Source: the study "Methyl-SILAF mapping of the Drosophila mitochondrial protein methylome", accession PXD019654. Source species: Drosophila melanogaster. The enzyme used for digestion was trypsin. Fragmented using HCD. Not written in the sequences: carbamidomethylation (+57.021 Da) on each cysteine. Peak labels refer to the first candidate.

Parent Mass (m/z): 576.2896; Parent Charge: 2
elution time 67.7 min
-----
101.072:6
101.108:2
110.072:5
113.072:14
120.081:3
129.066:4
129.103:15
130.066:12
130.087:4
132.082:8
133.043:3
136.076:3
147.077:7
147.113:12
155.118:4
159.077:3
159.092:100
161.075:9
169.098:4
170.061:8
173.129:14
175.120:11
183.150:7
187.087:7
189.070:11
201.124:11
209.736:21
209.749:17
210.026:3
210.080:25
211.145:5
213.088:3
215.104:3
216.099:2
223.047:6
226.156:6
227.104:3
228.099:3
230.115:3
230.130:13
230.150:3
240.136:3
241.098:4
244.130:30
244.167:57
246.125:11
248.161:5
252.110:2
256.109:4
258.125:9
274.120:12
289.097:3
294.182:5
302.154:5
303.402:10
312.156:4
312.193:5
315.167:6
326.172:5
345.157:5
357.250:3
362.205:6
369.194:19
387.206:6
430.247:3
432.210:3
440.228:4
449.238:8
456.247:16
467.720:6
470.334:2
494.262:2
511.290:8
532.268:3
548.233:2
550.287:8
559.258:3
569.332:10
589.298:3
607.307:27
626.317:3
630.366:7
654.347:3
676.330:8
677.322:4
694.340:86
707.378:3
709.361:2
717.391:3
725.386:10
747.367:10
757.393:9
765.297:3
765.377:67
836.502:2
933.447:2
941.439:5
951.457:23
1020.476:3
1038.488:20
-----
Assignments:
* 147.11 = y1 +K
* 248.16 = y2 +T
* 362.21 = y3 +N
* 449.24 = y4 +S
* 550.29 = y5 +T
* 607.31 = y6 +G
* 694.34 = y7 +S
* 765.38 = y8 +A
* 951.46 = y9 +W
* 1038.49 = y10 +S
* 201.12 = b2 +LS
* 387.21 = b3 +W
* 129.10 = y1-H2O
* 130.09 = y1-NH3
* 230.15 = y2-H2O
* 432.21 = y4-NH3
* 589.30 = y6-H2O
* 676.33 = y7-H2O
* 747.37 = y8-H2O
* 933.45 = y9-H2O
* 467.72 = y9-NH3²⁺
* 1020.48 = y10-H2O
* 369.19 = b3-H2O
* 440.23 = b4-H2O
* 173.13 = a2
* 159.08 = AS internal
* 216.10 = NT internal
* 230.13 = WA-CO internal
* 246.13 = SW-CO internal
* 256.11 = SW-H2O internal
* 258.13 = WA internal
* 274.12 = SW internal
* 345.16 = SWA internal
* 101.11 = Imm-K
* 159.09 = Imm-W
Candidates, best first:
  LSWASGTSNTK - 99%
Formula: C49H78N14O18; Precursor mass error: +2.4 ppm; Share of listed intensity explained: 53%; Cleavages seen: 10 of 10; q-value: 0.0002; From protein: Voltage-dependent anion-selective channel (porin, Q94920); Taxon: Drosophila melanogaster; Observed mass: 1150.565 Da; Termini: one end was not made by the enzyme